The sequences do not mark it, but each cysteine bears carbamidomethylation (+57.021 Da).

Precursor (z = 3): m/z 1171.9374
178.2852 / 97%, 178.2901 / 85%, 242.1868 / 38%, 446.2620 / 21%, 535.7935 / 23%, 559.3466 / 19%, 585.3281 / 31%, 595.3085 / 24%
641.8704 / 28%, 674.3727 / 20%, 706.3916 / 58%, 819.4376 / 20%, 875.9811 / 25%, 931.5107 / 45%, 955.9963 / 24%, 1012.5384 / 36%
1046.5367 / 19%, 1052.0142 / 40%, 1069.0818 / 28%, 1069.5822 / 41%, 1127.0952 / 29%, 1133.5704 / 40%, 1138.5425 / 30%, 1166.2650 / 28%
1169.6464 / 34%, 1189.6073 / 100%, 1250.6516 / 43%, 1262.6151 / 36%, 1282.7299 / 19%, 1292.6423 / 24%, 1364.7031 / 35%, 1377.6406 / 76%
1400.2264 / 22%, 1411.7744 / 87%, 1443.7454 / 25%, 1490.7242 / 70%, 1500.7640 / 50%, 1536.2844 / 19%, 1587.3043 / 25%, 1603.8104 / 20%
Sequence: KRNDILQMAVLEPELCILDESDSGLDIDALK - 99%
Mods: only the fixed ones | Chemical formula: C150H253N39O53S2 | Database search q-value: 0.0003 | From protein: Probable ATP-dependent transporter SufC (sufC, P77499) | Residues: 152-182 | Stretches of unproven order: K1-D4, I5-A9, P13-E14, S23-L25, D28-K31
Assignments:
178.2852 / 97% none, 178.2901 / 85% none, 242.1868 / 38% y2-H2O, 446.2620 / 21% y4, 535.7935 / 23% b9(2+), 559.3466 / 19% y5, 585.3281 / 31% b10(2+), 595.3085 / 24% none
641.8704 / 28% b11(2+), 674.3727 / 20% y6, 706.3916 / 58% b12(2+), 819.4376 / 20% b14(2+), 875.9811 / 25% b15(2+), 931.5107 / 45% y9, 955.9963 / 24% b16(2+), 1012.5384 / 36% b17(2+)
1046.5367 / 19% y10, 1052.0142 / 40% y19(2+), 1069.0818 / 28% b18(2+), 1069.5822 / 41% b18(2+) isotope, 1127.0952 / 29% none, 1133.5704 / 40% y11, 1138.5425 / 30% none, 1166.2650 / 28% prec-NH3(3+)
1169.6464 / 34% b10, 1189.6073 / 100% none, 1250.6516 / 43% none, 1262.6151 / 36% y12, 1282.7299 / 19% b11, 1292.6423 / 24% none, 1364.7031 / 35% none, 1377.6406 / 76% y13
1400.2264 / 22% none, 1411.7744 / 87% b12, 1443.7454 / 25% none, 1490.7242 / 70% y14, 1500.7640 / 50% y27(2+), 1536.2844 / 19% none, 1587.3043 / 25% none, 1603.8104 / 20% y15

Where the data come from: The sample under study is from Escherichia coli. Experimental condition: fraction: peptide SEC fraction 5. Digestion: trypsin. Mass spectrometer Orbitrap Fusion Lumos, fragmentation HCD.